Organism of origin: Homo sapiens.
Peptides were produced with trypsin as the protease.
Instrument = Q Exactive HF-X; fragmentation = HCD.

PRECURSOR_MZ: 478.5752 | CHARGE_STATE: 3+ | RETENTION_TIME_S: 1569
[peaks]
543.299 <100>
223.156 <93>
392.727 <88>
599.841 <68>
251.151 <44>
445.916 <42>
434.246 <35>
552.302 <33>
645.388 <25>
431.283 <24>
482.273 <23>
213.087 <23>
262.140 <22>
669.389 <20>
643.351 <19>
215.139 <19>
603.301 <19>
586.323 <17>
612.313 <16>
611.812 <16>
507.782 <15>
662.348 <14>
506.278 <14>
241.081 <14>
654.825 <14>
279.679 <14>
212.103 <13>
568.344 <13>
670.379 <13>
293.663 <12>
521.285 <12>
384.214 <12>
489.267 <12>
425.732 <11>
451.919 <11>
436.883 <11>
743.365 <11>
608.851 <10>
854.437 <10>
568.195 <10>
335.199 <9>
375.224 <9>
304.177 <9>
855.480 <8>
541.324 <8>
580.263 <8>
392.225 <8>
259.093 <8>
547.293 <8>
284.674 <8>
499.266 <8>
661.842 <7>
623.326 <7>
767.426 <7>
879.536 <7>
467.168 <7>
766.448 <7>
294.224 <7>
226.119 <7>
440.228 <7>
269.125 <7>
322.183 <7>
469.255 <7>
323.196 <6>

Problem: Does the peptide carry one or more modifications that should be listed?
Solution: Yes. What should be reported: phosphorylation on T5, a heavy SILAC label on R10 and a heavy SILAC label on R11.

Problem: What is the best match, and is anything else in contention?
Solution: HIAFT(ph)PESQR(+6)R(+6) - 99%

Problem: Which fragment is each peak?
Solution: 279.68 y4++; 392.73 y6++; 251.15 b2+; 322.18 b3+; 469.26 b4+; 541.32 y4-NH3+; 669.39 y5-H2O+; 670.38 y5-NH3+; 335.20 y5-H2O++; 766.45 y6-H2O+; 767.43 y6-NH3+; 384.21 y6-NH3++; 434.25 y7-H3PO4++; 507.78 y8-H3PO4++; 543.30 y9-H3PO4++; 599.84 y10-H3PO4++; 304.18 b3-H2O+; 552.30 b5-H3PO4+; 223.16 a2+; 445.92 parent-H3PO4+++

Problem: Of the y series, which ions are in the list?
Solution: y4 and y6.